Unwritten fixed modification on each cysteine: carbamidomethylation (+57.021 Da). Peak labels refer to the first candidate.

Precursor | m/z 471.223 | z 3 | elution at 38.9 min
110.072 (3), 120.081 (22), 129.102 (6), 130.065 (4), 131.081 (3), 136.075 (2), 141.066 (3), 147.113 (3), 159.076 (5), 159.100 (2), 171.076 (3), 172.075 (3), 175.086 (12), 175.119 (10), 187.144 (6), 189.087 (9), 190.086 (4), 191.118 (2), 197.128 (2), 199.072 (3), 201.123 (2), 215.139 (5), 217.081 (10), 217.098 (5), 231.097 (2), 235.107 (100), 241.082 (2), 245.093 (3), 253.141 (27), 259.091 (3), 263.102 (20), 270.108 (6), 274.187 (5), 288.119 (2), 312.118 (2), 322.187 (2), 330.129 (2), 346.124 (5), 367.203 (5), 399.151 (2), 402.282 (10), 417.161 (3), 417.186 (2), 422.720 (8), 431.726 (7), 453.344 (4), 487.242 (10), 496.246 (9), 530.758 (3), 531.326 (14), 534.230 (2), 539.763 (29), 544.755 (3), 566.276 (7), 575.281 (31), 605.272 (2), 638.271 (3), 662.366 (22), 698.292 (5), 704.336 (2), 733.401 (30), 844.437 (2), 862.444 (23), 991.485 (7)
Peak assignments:
235.107 → a_2
575.281 → y_10++
733.401 → y_6
539.763 → y_9++
862.444 → y_7
662.366 → y_5
120.081 → imm(F)
263.102 → b_2
531.326 → y_4
217.081 → int(SE)
402.282 → y_3
487.242 → y_8-H2O++
175.119 → y_1
496.246 → y_8++
189.087 → int(SE-CO)
422.720 → y_7-H2O++
991.485 → y_8
431.726 → y_7++
566.276 → y_10-H2O++
270.108 → int(ASE-H2O)
367.203 → y_6++
159.076 → int(AS)
346.124 → int(SEE)
274.187 → y_2
417.161 → int(ASEE)
141.066 → int(AS-H2O)
245.093 → b_2-H2O
530.758 → y_9-H2O++
259.091 → int(EE)
199.072 → int(SE-H2O)
131.081 → int(AS-CO)
844.437 → y_7-H2O
231.097 → int(EE-CO)
330.129 → int(EEA)
288.119 → int(ASE)
312.118 → int(EEA-H2O)
241.082 → int(EE-H2O)
Call: DFASEEAMEKVR (prob. 99%)
PTMs: none | Share of listed intensity explained: 79% | Neutral mass: 1410.647 Da | Order not fixed by the main ion series: D1-F2

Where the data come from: Organism(s): Homo sapiens. The protease here was trypsin. MS/MS fragmentation: HCD.